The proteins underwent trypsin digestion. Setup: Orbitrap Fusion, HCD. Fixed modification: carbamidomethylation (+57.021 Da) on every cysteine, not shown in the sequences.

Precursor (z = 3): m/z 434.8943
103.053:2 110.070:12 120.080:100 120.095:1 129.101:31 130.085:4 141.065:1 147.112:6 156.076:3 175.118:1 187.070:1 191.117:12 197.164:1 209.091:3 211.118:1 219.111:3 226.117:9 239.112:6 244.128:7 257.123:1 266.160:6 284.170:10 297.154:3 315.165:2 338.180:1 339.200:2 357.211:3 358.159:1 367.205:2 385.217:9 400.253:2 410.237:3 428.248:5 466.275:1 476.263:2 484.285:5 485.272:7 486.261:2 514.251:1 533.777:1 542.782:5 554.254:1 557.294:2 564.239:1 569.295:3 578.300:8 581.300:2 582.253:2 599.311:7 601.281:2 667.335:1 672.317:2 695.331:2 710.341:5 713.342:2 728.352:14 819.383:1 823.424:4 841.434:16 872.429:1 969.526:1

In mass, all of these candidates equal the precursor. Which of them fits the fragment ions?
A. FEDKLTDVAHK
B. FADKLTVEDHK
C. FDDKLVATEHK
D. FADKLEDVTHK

Answer: D
The counts of b and y ions that match are 4 for A, 9 for B, 3 for C and 13 for D.

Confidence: 0.99
Peak labels:
147.112 → y(1)
284.170 → y(2)
385.217 → y(3)
484.285 → y(4)
599.311 → y(5)
728.352 → y(6)
841.434 → y(7)
969.526 → y(8)
485.272 → y(8)(2+)
542.782 → y(9)(2+)
578.300 → y(10)(2+)
219.111 → b(2)
819.383 → b(7)
129.101 → y(1)-18
130.085 → y(1)-17
266.160 → y(2)-18
367.205 → y(3)-18
466.275 → y(4)-18
581.300 → y(5)-18
710.341 → y(6)-18
823.424 → y(7)-18
476.263 → y(8)-18(2+)
533.777 → y(9)-18(2+)
569.295 → y(10)-18(2+)
191.117 → a(2)
187.070 → internal-AD
211.118 → internal-TH-28
239.112 → internal-TH
244.128 → internal-DK
315.165 → internal-ADK
338.180 → internal-VTH
357.211 → internal-DKL
358.159 → internal-LED
428.248 → internal-ADKL
110.070 → H immonium
120.080 → F immonium